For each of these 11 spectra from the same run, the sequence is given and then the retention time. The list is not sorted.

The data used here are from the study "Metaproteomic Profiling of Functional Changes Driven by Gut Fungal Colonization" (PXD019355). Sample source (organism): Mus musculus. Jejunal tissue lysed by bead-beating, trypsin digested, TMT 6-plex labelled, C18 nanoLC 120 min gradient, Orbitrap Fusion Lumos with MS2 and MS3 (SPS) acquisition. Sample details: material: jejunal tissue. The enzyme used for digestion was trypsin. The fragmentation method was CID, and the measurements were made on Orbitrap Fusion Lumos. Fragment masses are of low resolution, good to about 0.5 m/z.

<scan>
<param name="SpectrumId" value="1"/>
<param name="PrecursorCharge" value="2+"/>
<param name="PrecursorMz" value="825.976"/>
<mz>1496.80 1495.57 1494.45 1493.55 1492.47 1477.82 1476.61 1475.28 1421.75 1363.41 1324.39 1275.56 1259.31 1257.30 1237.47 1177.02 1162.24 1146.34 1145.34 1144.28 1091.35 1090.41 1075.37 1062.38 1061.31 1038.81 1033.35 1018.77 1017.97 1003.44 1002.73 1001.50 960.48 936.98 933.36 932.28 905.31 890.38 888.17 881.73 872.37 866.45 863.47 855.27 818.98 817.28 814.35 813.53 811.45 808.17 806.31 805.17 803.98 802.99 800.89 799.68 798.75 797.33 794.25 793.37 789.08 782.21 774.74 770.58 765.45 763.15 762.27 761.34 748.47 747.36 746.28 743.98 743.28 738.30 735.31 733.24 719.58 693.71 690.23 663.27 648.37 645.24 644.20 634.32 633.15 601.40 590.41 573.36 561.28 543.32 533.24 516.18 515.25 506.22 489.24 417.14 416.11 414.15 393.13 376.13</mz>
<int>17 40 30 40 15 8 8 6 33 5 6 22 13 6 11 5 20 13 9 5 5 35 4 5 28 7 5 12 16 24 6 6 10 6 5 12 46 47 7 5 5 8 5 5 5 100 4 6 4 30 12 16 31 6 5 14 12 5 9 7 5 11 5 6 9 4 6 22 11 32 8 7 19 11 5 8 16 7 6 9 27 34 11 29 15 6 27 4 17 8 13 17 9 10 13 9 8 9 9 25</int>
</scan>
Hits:
- [TMT6plex]-PSFSLGNETLK[TMT6plex] - 99%
Fragment matches: precursor-H2O++ at 817.28, y6 at 890.38, y8 at 1090.41, b8 at 1061.31, y3 at 590.41, b4 at 648.37, y1 at 376.13, y7 at 1003.44, b5 at 761.34, b10 at 1275.56, b5-H2O at 743.28, b3 at 561.28, y2 at 489.24, a3 at 533.24, b7 at 932.28, y9 at 1237.47, y5++ at 417.14, b9-NH3 at 1145.34, b2 at 414.15, b3-H2O at 543.32, b5 isotope at 762.27, b8 isotope at 1062.38, b7 isotope at 933.36, y8 isotope at 1091.35, y6-H2O at 872.37, y3-NH3 at 573.36
tR = 88.8 min

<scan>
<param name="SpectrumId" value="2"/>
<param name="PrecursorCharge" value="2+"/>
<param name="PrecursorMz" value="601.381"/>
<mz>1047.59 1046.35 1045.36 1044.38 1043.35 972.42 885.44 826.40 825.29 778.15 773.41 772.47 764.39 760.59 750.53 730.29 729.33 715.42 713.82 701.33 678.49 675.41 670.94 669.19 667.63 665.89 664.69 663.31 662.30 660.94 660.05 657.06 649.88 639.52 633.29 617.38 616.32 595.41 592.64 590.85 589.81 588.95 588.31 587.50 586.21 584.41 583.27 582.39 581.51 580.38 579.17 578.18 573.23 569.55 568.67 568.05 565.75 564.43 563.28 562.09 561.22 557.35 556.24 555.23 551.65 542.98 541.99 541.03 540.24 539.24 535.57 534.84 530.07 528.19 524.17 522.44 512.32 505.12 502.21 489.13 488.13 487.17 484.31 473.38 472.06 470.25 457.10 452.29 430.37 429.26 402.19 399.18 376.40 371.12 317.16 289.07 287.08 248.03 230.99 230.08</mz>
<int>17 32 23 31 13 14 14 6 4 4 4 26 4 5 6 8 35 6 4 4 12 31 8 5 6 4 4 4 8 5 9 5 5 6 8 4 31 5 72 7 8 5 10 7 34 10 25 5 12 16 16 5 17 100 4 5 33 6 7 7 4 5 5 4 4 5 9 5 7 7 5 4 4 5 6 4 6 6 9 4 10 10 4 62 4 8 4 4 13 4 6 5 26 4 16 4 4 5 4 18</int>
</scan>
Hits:
- [TMT6plex]-SIGELPK[TMT6plex] - 99%
Fragment matches: precursor-H2O++ at 592.64, y2 at 473.38, b5 at 729.33, y3 at 586.21, b4 at 616.32, y5 at 772.47, y1 at 376.40, b1 at 317.16, y6 at 885.44, b2 at 430.37, b3 at 487.17, a4 at 588.31, b5 isotope at 730.29, b6 at 826.40, a2 at 402.19, y4 at 715.42, y5 isotope at 773.41, b4 isotope at 617.38
tR = 65.2 min

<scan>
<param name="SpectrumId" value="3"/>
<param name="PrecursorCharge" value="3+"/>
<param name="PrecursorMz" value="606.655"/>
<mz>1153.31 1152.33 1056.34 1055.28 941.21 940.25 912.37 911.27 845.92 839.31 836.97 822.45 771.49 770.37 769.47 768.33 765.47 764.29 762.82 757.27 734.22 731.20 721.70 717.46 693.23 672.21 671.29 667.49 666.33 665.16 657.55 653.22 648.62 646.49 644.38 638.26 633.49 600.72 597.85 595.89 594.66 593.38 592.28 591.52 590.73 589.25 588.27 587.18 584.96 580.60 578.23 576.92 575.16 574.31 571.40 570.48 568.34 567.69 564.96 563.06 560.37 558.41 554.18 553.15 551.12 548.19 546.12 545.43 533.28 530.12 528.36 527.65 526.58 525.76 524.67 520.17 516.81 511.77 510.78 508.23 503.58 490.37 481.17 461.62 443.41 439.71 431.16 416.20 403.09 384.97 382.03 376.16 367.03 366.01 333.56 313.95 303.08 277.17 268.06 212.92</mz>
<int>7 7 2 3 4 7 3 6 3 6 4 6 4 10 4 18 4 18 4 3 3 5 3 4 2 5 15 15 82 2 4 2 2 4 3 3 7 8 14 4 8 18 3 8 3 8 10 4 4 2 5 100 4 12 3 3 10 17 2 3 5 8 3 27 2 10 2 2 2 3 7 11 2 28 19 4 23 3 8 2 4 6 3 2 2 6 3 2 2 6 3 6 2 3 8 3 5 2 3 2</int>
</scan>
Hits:
- [TMT6plex]-WHIPDTAYPGIYR - 99%
Fragment matches: y10++ at 576.92, b3 at 666.33, b7++ at 525.76, b2 at 553.15, b7-H2O++ at 516.81, y6 at 768.33, y10-H2O++ at 567.69, b3 isotope at 667.49, y5-NH3 at 588.27, precursor-H2O+++ at 600.72, y7 at 839.31, y6 isotope at 769.47, b2 isotope at 554.18, y4 at 508.23, b1 at 416.20
tR = 87.8 min

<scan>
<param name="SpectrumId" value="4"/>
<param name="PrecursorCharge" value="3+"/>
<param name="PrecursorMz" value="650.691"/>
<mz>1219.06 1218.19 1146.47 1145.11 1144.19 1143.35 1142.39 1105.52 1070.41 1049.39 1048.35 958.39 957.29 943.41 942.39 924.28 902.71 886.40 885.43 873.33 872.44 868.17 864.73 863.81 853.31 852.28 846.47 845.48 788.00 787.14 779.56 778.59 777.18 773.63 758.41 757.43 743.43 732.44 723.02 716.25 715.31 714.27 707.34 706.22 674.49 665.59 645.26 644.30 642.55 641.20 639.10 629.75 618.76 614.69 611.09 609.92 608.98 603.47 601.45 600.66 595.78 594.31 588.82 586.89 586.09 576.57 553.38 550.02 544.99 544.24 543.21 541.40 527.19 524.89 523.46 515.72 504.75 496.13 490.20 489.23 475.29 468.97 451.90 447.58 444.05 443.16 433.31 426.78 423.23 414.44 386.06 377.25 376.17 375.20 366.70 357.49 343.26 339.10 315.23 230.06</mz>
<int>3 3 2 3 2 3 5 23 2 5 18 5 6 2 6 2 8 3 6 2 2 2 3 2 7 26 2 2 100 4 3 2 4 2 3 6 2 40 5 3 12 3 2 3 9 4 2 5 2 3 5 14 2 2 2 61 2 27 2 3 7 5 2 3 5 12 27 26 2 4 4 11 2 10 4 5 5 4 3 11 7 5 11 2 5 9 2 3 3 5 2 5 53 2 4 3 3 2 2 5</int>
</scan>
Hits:
- [TMT6plex]-SYENEPVGIENLK[TMT6plex] - 99%
Fragment matches: b12++ at 788.00, b9++ at 609.92, y1 at 376.17, y4 at 732.44, b8++ at 553.38, y3 at 603.47, b5 at 852.28, y8++ at 550.02, b8 at 1105.52, b7 at 1048.35, y4-NH3 at 715.31, y6++ at 451.90, y2 at 489.23, b7++ at 524.89, y6-H2O++ or y6-NH3++ at 443.16, b10++ at 674.49, b5 isotope at 853.31, b7 isotope at 1049.39, y1 isotope at 377.25, y4-NH3 isotope at 716.25, y2 isotope at 490.20
tR = 82.0 min

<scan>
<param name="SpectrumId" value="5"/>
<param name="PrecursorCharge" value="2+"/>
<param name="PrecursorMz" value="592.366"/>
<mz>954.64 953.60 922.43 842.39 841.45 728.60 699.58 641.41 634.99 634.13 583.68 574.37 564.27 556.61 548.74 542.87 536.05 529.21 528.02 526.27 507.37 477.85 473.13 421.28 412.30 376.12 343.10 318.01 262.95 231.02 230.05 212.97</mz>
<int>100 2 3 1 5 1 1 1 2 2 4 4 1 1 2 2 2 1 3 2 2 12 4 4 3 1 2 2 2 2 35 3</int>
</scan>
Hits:
- [TMT6plex]-NLIASLIPN - 98%
Fragment matches: b7 at 954.64, y2 at 230.05, b7++ at 477.85, b6 at 841.45, y2-NH3 at 212.97, y5-NH3 at 526.27, y3 at 343.10, b6 isotope at 842.39
tR = 124.1 min

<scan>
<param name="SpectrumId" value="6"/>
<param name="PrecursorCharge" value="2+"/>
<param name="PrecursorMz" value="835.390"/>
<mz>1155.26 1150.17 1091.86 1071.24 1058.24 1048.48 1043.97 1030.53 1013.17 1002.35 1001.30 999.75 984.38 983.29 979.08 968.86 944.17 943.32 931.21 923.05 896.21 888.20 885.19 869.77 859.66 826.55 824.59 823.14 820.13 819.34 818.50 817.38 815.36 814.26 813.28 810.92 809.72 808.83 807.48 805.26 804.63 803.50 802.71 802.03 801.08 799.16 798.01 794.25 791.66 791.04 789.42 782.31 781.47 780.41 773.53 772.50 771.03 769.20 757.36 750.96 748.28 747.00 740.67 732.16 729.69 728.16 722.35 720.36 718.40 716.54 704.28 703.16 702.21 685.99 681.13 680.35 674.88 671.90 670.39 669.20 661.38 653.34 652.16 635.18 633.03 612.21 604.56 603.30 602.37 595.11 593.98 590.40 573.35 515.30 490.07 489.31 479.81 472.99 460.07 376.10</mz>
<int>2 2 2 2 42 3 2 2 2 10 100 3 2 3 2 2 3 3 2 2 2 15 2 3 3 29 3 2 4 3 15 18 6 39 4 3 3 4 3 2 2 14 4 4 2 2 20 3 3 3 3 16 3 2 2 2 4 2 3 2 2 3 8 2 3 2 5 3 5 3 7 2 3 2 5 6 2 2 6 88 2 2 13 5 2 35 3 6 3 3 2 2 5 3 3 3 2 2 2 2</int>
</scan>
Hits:
- [TMT6plex]-DQNDWIGPPNNNG - 98%
Fragment matches: b6 at 1001.30, y7 at 669.20, b7 at 1058.24, y6 at 612.21, precursor-H2O++ at 826.55, y8 at 782.31, b5 at 888.20, y7-NH3 at 652.16, b6 isotope at 1002.35, y7 isotope at 670.39, b4 at 702.21, b6-H2O at 983.29, y7-NH3 isotope at 653.34
tR = 78.7 min

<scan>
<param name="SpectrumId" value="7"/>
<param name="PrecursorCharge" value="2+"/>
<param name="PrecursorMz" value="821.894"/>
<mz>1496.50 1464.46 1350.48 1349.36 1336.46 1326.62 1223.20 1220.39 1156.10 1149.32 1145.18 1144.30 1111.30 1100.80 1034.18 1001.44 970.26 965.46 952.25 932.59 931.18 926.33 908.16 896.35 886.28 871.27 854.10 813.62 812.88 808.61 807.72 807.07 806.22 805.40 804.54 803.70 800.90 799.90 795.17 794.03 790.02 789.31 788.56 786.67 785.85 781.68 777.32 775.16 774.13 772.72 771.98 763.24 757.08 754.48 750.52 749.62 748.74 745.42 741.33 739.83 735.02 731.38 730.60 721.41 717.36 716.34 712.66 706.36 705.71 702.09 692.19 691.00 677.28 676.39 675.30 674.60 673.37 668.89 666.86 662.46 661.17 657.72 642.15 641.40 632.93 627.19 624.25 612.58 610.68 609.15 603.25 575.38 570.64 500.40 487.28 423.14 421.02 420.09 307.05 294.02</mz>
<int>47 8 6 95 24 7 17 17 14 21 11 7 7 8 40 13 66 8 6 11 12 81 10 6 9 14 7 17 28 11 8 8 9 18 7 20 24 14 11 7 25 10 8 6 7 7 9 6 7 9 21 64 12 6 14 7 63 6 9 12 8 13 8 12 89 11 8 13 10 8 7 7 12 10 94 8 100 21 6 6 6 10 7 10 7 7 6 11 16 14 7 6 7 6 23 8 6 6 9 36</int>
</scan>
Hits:
- [TMT6plex]-GTVGEPTYDAEFQ - 99%
Fragment matches: b5 at 673.37, b11 at 1349.36, y8 at 970.26, b12 at 1496.50, b8 at 1034.18, y2 at 294.02, precursor-H2O++ at 812.88, b3 at 487.28, b9 at 1149.32, y6 at 771.98, b10 at 1220.39, y10 at 1156.10, y5 at 609.15, b7 at 871.27, y3 at 423.14, b11 isotope at 1350.48, y8-H2O at 952.25
tR = 82.1 min

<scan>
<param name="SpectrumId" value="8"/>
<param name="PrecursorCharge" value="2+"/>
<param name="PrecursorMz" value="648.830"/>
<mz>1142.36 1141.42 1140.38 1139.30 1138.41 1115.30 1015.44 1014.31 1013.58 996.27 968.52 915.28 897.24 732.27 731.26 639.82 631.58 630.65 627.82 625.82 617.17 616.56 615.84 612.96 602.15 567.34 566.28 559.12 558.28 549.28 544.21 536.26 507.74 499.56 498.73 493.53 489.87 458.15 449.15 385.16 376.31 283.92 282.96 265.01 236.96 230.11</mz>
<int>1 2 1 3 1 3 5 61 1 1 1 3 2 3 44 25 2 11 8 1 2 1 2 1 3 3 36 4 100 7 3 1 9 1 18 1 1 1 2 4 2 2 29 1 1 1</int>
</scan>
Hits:
- [TMT6plex]-VEGSEPSVTY - 99%
Fragment matches: b8 at 1014.31, b5 at 731.26, y5 at 566.28, y2 at 282.96, precursor-H2O++ at 639.82, b8 isotope at 1015.44, b5 isotope at 732.27, y5 isotope at 567.34, b9 at 1115.30, b4 at 602.15, b7 at 915.28, b7-H2O at 897.24, b2 at 458.15
tR = 69.5 min

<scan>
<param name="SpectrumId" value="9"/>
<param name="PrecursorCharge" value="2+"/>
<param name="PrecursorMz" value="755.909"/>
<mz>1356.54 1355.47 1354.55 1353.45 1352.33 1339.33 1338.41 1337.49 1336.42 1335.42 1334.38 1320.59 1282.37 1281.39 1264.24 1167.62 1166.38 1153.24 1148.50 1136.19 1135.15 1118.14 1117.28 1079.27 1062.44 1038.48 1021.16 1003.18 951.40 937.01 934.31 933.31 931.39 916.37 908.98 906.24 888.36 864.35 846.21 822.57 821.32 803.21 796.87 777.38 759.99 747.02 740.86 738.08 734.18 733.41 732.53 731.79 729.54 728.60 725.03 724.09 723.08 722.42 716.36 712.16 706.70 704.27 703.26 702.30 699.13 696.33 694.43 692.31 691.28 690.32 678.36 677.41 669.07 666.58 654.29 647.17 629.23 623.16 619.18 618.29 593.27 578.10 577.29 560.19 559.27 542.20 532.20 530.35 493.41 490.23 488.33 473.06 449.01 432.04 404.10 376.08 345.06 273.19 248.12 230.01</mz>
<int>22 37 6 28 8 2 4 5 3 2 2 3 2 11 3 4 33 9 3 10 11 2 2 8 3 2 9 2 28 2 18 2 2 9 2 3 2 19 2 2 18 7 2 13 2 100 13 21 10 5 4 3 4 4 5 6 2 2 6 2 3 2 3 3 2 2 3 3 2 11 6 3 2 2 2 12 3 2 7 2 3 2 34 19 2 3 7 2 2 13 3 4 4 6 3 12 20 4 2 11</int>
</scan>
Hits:
- [TMT6plex]-DSQSSSISNK[TMT6plex] - 99%
Fragment matches: precursor-H2O++ at 747.02, y3 at 577.29, y9 at 1166.38, y7 at 951.40, b1 at 345.06, y6 at 864.35, b3 at 560.19, b6 at 821.32, b7 at 934.31, y2 at 490.23, y5 at 777.38, b4 at 647.17, y1 at 376.08, y4 at 690.32, b5 at 734.18, b7-H2O at 916.37, b6-H2O at 803.21, a3 at 532.20, a4 at 619.18, b2 at 432.04, y9-H2O at 1148.50, a2 at 404.10, b3-H2O at 542.20, b4-H2O at 629.23, y8-NH3 at 1062.44, y3-H2O at 559.27, y3 isotope at 578.10, y4 isotope at 691.28
tR = 27.5 min

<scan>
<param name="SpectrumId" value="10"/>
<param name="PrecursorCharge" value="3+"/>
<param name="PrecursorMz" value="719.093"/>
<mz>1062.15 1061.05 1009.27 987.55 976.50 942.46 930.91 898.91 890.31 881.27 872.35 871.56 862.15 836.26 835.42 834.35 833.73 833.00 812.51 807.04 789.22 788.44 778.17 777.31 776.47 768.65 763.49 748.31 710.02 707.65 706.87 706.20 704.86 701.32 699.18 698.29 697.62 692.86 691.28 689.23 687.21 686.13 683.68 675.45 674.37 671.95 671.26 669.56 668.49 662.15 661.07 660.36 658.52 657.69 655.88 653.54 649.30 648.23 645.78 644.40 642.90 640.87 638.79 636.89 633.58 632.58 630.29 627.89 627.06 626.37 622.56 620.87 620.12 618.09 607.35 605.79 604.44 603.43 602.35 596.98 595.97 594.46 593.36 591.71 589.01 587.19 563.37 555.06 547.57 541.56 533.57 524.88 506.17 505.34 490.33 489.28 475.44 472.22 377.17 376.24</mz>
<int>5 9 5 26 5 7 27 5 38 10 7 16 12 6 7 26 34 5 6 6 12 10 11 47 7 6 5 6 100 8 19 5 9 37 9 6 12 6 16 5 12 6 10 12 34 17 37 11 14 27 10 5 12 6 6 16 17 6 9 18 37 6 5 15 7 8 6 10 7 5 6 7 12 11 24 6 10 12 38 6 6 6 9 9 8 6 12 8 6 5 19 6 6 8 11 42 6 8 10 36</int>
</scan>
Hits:
- [TMT6plex]-LWDLDHGFAGVILIK[TMT6plex] - 99%
Fragment matches: b12++ at 777.31, y2 at 489.28, y3 at 602.35, b14++ at 890.31, b10++ at 671.26, b9++ or y10++ at 642.90, y1 at 376.24, b13++ at 833.73, b8++ at 607.35, b3 at 644.40, y6 at 871.56, y3 isotope at 603.43, y2 isotope at 490.33, y1 isotope at 377.17, b6++ at 505.34
tR = 123.7 min

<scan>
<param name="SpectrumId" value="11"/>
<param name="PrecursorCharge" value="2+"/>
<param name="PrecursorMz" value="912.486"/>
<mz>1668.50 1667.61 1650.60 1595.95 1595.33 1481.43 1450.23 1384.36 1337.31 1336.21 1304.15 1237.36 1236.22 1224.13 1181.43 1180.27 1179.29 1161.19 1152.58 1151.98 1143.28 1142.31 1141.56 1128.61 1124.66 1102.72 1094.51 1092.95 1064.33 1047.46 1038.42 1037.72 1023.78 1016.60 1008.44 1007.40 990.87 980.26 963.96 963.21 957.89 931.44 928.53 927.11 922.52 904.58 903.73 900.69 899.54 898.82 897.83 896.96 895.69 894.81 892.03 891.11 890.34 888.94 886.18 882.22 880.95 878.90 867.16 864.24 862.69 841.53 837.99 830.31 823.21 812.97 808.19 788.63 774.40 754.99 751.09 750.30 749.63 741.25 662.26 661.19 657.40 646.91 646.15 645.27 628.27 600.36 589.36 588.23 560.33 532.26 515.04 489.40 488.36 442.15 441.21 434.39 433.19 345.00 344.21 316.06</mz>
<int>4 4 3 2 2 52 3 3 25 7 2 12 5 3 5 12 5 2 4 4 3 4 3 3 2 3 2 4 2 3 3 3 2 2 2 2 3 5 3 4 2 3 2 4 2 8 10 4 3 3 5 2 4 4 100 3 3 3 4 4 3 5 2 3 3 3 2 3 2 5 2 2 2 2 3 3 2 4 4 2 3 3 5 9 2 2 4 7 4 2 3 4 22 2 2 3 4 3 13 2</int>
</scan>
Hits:
- [TMT6plex]-NPFGPGQFFDLSIR - 99%
Fragment matches: y4 at 488.36, b1 at 344.21, precursor-H2O++ at 903.73, b4 at 645.27, b3 at 588.23, b4 isotope at 646.15, a3 at 560.33, y4 isotope at 489.40, y6 at 750.30, y8-H2O at 1007.40, a1 at 316.06, b4-NH3 at 628.27, b2 at 441.21
tR = 121.2 min